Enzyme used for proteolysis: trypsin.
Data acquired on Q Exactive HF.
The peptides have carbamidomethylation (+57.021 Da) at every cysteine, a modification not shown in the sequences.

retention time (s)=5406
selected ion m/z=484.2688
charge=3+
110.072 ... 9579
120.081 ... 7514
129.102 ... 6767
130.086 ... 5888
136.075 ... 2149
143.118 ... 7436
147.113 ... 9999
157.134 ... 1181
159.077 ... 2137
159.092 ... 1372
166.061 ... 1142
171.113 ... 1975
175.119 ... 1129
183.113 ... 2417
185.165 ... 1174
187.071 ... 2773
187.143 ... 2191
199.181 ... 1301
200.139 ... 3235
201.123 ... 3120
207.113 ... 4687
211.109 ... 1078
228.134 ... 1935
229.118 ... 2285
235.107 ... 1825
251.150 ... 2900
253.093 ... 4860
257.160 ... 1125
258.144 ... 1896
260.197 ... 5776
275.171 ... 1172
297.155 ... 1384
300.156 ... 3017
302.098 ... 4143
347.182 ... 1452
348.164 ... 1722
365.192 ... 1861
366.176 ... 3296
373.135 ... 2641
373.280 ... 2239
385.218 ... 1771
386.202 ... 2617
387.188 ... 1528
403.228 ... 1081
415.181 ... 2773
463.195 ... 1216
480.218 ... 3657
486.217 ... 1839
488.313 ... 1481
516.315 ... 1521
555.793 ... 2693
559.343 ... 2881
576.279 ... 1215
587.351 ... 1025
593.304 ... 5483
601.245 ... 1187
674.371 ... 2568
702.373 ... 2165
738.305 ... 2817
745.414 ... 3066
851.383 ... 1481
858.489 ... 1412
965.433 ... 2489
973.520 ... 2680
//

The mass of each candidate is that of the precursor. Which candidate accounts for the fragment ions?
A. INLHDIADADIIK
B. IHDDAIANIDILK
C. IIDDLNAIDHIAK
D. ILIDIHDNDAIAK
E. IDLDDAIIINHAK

Choice A (INLHDIADADIIK). Ion matches (b and y): 14 for A, 7 for B, 1 for C, 1 for D and 2 for E.

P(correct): 99%
Ions assigned: y1 = 147.113 | y2 = 260.197 | y3 = 373.280 | y3^2 = 187.143 | y4 = 488.313 | y5 = 559.343 | y6 = 674.371 | y7 = 745.414 | y8 = 858.489 | y9 = 973.520 | y10^2 = 555.793 | b2 = 228.134 | b5 = 593.304 | b5^2 = 297.155 | y1-18 = 129.102 | y1-17 = 130.086 | b2-17 = 211.109 | b5-17 = 576.279 | a2 = 200.139 | int. DIA = 300.156 | int. DAD = 302.098 | int. NLH = 365.192 | int. LHD = 366.176 | int. ADAD = 373.135 | int. DIAD = 415.181 | int. NLHD = 480.218 | immonium H = 110.072
Apparently also in the isolation window: GLSFETLDAIQQK, 3+, precursor 483.92. Ions: b2 = 171.113 | b3 = 258.144 | y2 = 275.171 | y3 = 403.228 | y4 = 516.315 | y5 = 587.351 | y6 = 702.373